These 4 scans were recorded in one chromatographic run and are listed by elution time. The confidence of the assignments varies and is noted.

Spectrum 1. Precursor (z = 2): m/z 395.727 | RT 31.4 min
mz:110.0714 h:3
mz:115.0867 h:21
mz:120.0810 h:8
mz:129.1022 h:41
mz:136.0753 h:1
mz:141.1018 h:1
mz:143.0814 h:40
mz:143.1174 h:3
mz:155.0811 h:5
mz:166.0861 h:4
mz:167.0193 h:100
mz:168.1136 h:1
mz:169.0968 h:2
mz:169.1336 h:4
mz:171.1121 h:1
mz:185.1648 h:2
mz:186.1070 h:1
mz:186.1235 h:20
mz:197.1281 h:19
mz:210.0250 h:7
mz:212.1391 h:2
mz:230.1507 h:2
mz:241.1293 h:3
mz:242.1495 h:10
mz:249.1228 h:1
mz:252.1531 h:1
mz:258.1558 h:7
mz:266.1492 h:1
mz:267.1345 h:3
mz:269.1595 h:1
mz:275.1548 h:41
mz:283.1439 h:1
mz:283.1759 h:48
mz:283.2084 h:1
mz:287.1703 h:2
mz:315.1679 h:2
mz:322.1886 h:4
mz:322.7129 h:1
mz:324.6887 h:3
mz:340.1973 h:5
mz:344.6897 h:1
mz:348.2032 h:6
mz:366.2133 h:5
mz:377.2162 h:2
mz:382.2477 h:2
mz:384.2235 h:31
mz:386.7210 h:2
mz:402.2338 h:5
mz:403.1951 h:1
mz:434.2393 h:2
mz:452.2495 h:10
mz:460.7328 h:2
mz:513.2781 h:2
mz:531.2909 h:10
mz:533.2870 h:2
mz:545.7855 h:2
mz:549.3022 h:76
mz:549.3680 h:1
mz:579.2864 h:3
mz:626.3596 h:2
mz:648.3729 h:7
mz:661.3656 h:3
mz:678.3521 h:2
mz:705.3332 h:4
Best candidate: AAVPGKTF
Probability correct: 90%
Modifications: none | Calculated mass: 789.4385 Da
Fragment matches:
mz:110.0714 h:3 ion:?
mz:115.0867 h:21 ion:a2
mz:120.0810 h:8 ion:immonium F
mz:129.1022 h:41 ion:?
mz:136.0753 h:1 ion:?
mz:141.1018 h:1 ion:?
mz:143.0814 h:40 ion:b2
mz:143.1174 h:3 ion:?
mz:155.0811 h:5 ion:?
mz:166.0861 h:4 ion:y1
mz:167.0193 h:100 ion:?
mz:168.1136 h:1 ion:?
mz:169.0968 h:2 ion:?
mz:169.1336 h:4 ion:?
mz:171.1121 h:1 ion:?
mz:185.1648 h:2 ion:?
mz:186.1070 h:1 ion:?
mz:186.1235 h:20 ion:?
mz:197.1281 h:19 ion:?
mz:210.0250 h:7 ion:?
mz:212.1391 h:2 ion:?
mz:230.1507 h:2 ion:?
mz:241.1293 h:3 ion:?
mz:242.1495 h:10 ion:b3
mz:249.1228 h:1 ion:y2-H2O
mz:252.1531 h:1 ion:?
mz:258.1558 h:7 ion:?
mz:266.1492 h:1 ion:y5-H2O++
mz:267.1345 h:3 ion:y2
mz:269.1595 h:1 ion:GKT-H2O internal
mz:275.1548 h:41 ion:y5++
mz:283.1439 h:1 ion:?
mz:283.1759 h:48 ion:PGK internal
mz:283.2084 h:1 ion:?
mz:287.1703 h:2 ion:GKT internal
mz:315.1679 h:2 ion:?
mz:322.1886 h:4 ion:?
mz:322.7129 h:1 ion:?
mz:324.6887 h:3 ion:y6++
mz:340.1973 h:5 ion:?
mz:344.6897 h:1 ion:?
mz:348.2032 h:6 ion:?
mz:366.2133 h:5 ion:?
mz:377.2162 h:2 ion:y3-H2O
mz:382.2477 h:2 ion:?
mz:384.2235 h:31 ion:PGKT internal
mz:386.7210 h:2 ion:parent-H2O++
mz:402.2338 h:5 ion:?
mz:403.1951 h:1 ion:?
mz:434.2393 h:2 ion:y4-H2O
mz:452.2495 h:10 ion:y4
mz:460.7328 h:2 ion:?
mz:513.2781 h:2 ion:?
mz:531.2909 h:10 ion:y5-H2O
mz:533.2870 h:2 ion:?
mz:545.7855 h:2 ion:?
mz:549.3022 h:76 ion:y5
mz:549.3680 h:1 ion:?
mz:579.2864 h:3 ion:?
mz:626.3596 h:2 ion:?
mz:648.3729 h:7 ion:y6
mz:661.3656 h:3 ion:?
mz:678.3521 h:2 ion:?
mz:705.3332 h:4 ion:?

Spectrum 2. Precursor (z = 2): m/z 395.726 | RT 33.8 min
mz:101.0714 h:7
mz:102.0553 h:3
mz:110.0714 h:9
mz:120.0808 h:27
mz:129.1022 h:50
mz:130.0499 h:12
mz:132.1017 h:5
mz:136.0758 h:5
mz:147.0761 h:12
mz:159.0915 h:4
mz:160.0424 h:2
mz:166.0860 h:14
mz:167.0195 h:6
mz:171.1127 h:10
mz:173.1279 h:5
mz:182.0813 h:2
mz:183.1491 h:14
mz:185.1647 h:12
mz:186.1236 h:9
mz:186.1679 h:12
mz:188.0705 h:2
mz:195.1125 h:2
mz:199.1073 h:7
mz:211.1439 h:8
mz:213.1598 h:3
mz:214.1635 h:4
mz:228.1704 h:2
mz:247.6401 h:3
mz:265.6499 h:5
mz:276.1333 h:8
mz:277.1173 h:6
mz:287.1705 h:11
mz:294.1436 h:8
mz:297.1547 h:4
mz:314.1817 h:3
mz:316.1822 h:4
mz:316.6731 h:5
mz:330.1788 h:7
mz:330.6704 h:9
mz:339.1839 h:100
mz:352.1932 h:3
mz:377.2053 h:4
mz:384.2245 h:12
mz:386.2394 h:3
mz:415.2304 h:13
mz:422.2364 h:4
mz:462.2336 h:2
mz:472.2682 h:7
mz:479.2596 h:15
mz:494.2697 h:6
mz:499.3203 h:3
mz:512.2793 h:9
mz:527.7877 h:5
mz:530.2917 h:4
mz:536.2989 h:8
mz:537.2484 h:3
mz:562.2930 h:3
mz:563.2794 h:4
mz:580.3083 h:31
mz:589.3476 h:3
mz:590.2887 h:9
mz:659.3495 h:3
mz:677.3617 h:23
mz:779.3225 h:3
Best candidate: LPTGKQF
Probability correct: 98%
Modifications: none | Calculated mass: 789.4385 Da
Fragment matches:
mz:101.0714 h:7 ion:immonium Q
mz:102.0553 h:3 ion:?
mz:110.0714 h:9 ion:?
mz:120.0808 h:27 ion:immonium F
mz:129.1022 h:50 ion:?
mz:130.0499 h:12 ion:?
mz:132.1017 h:5 ion:?
mz:136.0758 h:5 ion:?
mz:147.0761 h:12 ion:?
mz:159.0915 h:4 ion:?
mz:160.0424 h:2 ion:?
mz:166.0860 h:14 ion:y1
mz:167.0195 h:6 ion:?
mz:171.1127 h:10 ion:PT-CO internal
mz:173.1279 h:5 ion:?
mz:182.0813 h:2 ion:?
mz:183.1491 h:14 ion:a2
mz:185.1647 h:12 ion:?
mz:186.1236 h:9 ion:GK internal
mz:186.1679 h:12 ion:?
mz:188.0705 h:2 ion:?
mz:195.1125 h:2 ion:?
mz:199.1073 h:7 ion:PT internal
mz:211.1439 h:8 ion:b2
mz:213.1598 h:3 ion:?
mz:214.1635 h:4 ion:?
mz:228.1704 h:2 ion:?
mz:247.6401 h:3 ion:?
mz:265.6499 h:5 ion:?
mz:276.1333 h:8 ion:y2-H2O
mz:277.1173 h:6 ion:y2-NH3
mz:287.1705 h:11 ion:TGK internal
mz:294.1436 h:8 ion:y2
mz:297.1547 h:4 ion:?
mz:314.1817 h:3 ion:GKQ internal
mz:316.1822 h:4 ion:?
mz:316.6731 h:5 ion:?
mz:330.1788 h:7 ion:y6-H2O++
mz:330.6704 h:9 ion:y6-NH3++
mz:339.1839 h:100 ion:y6++
mz:352.1932 h:3 ion:?
mz:377.2053 h:4 ion:?
mz:384.2245 h:12 ion:PTGK internal
mz:386.2394 h:3 ion:?
mz:415.2304 h:13 ion:TGKQ internal
mz:422.2364 h:4 ion:y3
mz:462.2336 h:2 ion:y4-NH3
mz:472.2682 h:7 ion:?
mz:479.2596 h:15 ion:y4
mz:494.2697 h:6 ion:?
mz:499.3203 h:3 ion:?
mz:512.2793 h:9 ion:PTGKQ internal
mz:527.7877 h:5 ion:?
mz:530.2917 h:4 ion:?
mz:536.2989 h:8 ion:?
mz:537.2484 h:3 ion:?
mz:562.2930 h:3 ion:y5-H2O
mz:563.2794 h:4 ion:y5-NH3
mz:580.3083 h:31 ion:y5
mz:589.3476 h:3 ion:?
mz:590.2887 h:9 ion:?
mz:659.3495 h:3 ion:y6-H2O
mz:677.3617 h:23 ion:y6
mz:779.3225 h:3 ion:?

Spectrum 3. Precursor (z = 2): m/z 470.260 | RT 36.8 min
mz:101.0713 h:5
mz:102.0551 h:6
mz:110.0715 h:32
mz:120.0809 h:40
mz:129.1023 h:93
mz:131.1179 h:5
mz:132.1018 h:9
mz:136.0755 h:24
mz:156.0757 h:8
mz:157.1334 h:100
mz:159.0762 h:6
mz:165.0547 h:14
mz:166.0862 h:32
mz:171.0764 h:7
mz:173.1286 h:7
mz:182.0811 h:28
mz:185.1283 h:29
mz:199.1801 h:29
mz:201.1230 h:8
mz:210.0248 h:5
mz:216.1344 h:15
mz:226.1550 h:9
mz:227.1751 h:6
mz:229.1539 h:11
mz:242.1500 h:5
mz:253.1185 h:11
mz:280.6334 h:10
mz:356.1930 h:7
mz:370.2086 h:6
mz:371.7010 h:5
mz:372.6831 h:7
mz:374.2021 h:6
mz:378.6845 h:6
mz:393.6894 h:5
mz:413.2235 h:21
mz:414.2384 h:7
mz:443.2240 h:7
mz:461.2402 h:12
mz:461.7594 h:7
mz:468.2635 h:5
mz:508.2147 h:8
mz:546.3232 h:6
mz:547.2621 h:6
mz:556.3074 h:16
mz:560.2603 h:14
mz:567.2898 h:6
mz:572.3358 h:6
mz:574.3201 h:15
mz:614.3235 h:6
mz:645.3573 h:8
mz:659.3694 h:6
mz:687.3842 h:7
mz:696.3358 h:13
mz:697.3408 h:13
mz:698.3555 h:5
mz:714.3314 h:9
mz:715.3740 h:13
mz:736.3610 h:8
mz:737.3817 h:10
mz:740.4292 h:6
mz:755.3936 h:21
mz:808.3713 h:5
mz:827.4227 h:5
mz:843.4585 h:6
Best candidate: ALGTSKSIY
Probability correct: 75%
Fragment matches:
mz:101.0713 h:5 ion:?
mz:102.0551 h:6 ion:?
mz:110.0715 h:32 ion:?
mz:120.0809 h:40 ion:?
mz:129.1023 h:93 ion:?
mz:131.1179 h:5 ion:?
mz:132.1018 h:9 ion:?
mz:136.0755 h:24 ion:immonium Y
mz:156.0757 h:8 ion:?
mz:157.1334 h:100 ion:a2
mz:159.0762 h:6 ion:?
mz:165.0547 h:14 ion:?
mz:166.0862 h:32 ion:?
mz:171.0764 h:7 ion:?
mz:173.1286 h:7 ion:?
mz:182.0811 h:28 ion:y1
mz:185.1283 h:29 ion:b2
mz:199.1801 h:29 ion:?
mz:201.1230 h:8 ion:?
mz:210.0248 h:5 ion:?
mz:216.1344 h:15 ion:?
mz:226.1550 h:9 ion:?
mz:227.1751 h:6 ion:?
mz:229.1539 h:11 ion:?
mz:242.1500 h:5 ion:b3
mz:253.1185 h:11 ion:?
mz:280.6334 h:10 ion:?
mz:356.1930 h:7 ion:?
mz:370.2086 h:6 ion:?
mz:371.7010 h:5 ion:?
mz:372.6831 h:7 ion:?
mz:374.2021 h:6 ion:GTSK internal
mz:378.6845 h:6 ion:?
mz:393.6894 h:5 ion:?
mz:413.2235 h:21 ion:?
mz:414.2384 h:7 ion:?
mz:443.2240 h:7 ion:?
mz:461.2402 h:12 ion:?
mz:461.7594 h:7 ion:?
mz:468.2635 h:5 ion:?
mz:508.2147 h:8 ion:?
mz:546.3232 h:6 ion:?
mz:547.2621 h:6 ion:?
mz:556.3074 h:16 ion:?
mz:560.2603 h:14 ion:?
mz:567.2898 h:6 ion:?
mz:572.3358 h:6 ion:?
mz:574.3201 h:15 ion:?
mz:614.3235 h:6 ion:?
mz:645.3573 h:8 ion:b7
mz:659.3694 h:6 ion:?
mz:687.3842 h:7 ion:?
mz:696.3358 h:13 ion:?
mz:697.3408 h:13 ion:?
mz:698.3555 h:5 ion:?
mz:714.3314 h:9 ion:?
mz:715.3740 h:13 ion:?
mz:736.3610 h:8 ion:?
mz:737.3817 h:10 ion:y7-H2O
mz:740.4292 h:6 ion:b8-H2O
mz:755.3936 h:21 ion:y7
mz:808.3713 h:5 ion:?
mz:827.4227 h:5 ion:?
mz:843.4585 h:6 ion:?

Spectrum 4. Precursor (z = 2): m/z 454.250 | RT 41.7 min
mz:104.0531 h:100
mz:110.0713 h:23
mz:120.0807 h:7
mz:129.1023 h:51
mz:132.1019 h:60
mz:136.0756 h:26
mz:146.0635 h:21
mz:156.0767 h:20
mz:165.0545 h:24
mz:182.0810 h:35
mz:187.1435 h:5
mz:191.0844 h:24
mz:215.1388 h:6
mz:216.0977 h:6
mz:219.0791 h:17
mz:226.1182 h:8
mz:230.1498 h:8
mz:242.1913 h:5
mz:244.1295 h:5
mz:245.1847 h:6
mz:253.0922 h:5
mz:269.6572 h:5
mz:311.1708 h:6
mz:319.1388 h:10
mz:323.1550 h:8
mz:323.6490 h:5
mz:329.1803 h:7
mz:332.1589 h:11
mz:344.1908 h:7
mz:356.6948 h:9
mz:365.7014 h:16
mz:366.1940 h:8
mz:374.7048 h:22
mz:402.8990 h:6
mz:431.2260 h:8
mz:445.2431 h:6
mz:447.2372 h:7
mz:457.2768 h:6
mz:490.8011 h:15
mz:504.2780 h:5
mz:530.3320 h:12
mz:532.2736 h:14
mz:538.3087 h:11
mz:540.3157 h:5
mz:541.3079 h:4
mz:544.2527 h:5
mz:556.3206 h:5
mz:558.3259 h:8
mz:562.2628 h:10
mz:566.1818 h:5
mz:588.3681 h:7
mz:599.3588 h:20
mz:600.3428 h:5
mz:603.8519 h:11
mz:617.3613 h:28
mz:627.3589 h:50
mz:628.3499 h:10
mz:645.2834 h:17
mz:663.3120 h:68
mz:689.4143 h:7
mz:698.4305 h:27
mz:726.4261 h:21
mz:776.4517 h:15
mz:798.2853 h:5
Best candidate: MSTKNTIL
Probability correct: 95%
Modifications: none | Calculated mass: 906.4845 Da
Fragment matches:
mz:104.0531 h:100 ion:immonium M
mz:110.0713 h:23 ion:?
mz:120.0807 h:7 ion:?
mz:129.1023 h:51 ion:?
mz:132.1019 h:60 ion:y1
mz:136.0756 h:26 ion:?
mz:146.0635 h:21 ion:?
mz:156.0767 h:20 ion:?
mz:165.0545 h:24 ion:?
mz:182.0810 h:35 ion:?
mz:187.1435 h:5 ion:?
mz:191.0844 h:24 ion:a2
mz:215.1388 h:6 ion:?
mz:216.0977 h:6 ion:b4-NH3++
mz:219.0791 h:17 ion:b2
mz:226.1182 h:8 ion:?
mz:230.1498 h:8 ion:?
mz:242.1913 h:5 ion:?
mz:244.1295 h:5 ion:?
mz:245.1847 h:6 ion:y2
mz:253.0922 h:5 ion:?
mz:269.6572 h:5 ion:?
mz:311.1708 h:6 ion:NTI-H2O internal
mz:319.1388 h:10 ion:?
mz:323.1550 h:8 ion:b6-H2O++
mz:323.6490 h:5 ion:b6-NH3++
mz:329.1803 h:7 ion:NTI internal
mz:332.1589 h:11 ion:b6++
mz:344.1908 h:7 ion:TKN internal
mz:356.6948 h:9 ion:?
mz:365.7014 h:16 ion:?
mz:366.1940 h:8 ion:?
mz:374.7048 h:22 ion:?
mz:402.8990 h:6 ion:?
mz:431.2260 h:8 ion:STKN internal
mz:445.2431 h:6 ion:parent-H2O++
mz:447.2372 h:7 ion:?
mz:457.2768 h:6 ion:KNTI internal
mz:490.8011 h:15 ion:?
mz:504.2780 h:5 ion:?
mz:530.3320 h:12 ion:?
mz:532.2736 h:14 ion:?
mz:538.3087 h:11 ion:?
mz:540.3157 h:5 ion:?
mz:541.3079 h:4 ion:?
mz:544.2527 h:5 ion:b5-H2O
mz:556.3206 h:5 ion:?
mz:558.3259 h:8 ion:?
mz:562.2628 h:10 ion:b5
mz:566.1818 h:5 ion:?
mz:588.3681 h:7 ion:y5
mz:599.3588 h:20 ion:?
mz:600.3428 h:5 ion:?
mz:603.8519 h:11 ion:?
mz:617.3613 h:28 ion:?
mz:627.3589 h:50 ion:?
mz:628.3499 h:10 ion:?
mz:645.2834 h:17 ion:?
mz:663.3120 h:68 ion:b6
mz:689.4143 h:7 ion:y6
mz:698.4305 h:27 ion:?
mz:726.4261 h:21 ion:?
mz:776.4517 h:15 ion:y7
mz:798.2853 h:5 ion:?

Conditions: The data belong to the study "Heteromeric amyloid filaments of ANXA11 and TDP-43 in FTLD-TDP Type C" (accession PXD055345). The sample was obtained from Homo sapiens. Experimental condition: material: prefrontal cortex, sarkosyl-insoluble filament extract; clinical group: FTLD-TDP type C; extract: sarkosyl-insoluble, chymotrypsin digest; fraction: 2. Digestion was done with chymotrypsin. Fragment spectra were generated by HCD and measured on Q Exactive Plus.